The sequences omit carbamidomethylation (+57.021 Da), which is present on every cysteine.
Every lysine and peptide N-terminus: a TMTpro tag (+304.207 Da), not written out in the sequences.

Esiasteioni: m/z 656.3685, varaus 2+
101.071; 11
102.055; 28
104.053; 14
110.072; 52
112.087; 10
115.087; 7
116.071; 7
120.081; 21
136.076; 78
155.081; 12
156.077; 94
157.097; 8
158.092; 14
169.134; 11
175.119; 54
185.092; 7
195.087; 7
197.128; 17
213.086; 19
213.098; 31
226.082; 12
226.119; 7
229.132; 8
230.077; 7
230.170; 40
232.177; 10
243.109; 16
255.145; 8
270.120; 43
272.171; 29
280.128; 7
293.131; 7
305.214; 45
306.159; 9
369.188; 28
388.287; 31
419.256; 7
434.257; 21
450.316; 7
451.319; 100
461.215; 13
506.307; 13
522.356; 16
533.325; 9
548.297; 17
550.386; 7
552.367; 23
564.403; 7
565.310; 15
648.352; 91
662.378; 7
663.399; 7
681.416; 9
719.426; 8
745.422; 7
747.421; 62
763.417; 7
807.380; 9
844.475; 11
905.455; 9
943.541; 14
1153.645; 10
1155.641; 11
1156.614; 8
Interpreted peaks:
ion	m/z
imm(E)	102.055
imm(H)	110.072
y(1)	156.077
y(2)-H2O	195.087
y(2)	213.098
y(3)	270.120
whole tag	305.214
y(4)	369.188
b(1)	434.257
b(2)	533.325
y(6)	565.310
b(3)	648.352
a(4)	719.426
b(4)	747.421
b(5)	844.475
b(6)	943.541
Suggested sequence: EVDVPVVGGH
ID confidence: 0.99
Also possible: n/a
Elemental formula: C52[13C]7H95N13[15N]2O18
Explained intensity: 42%
Cleavages seen: 9 of 9
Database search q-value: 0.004
Observed mass: 1310.722 Da
Order not fixed by the main ion series: none

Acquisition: Source species: Arabidopsis thaliana. Digestion: trypsin. Instrument and fragmentation method: Q Exactive HF, HCD.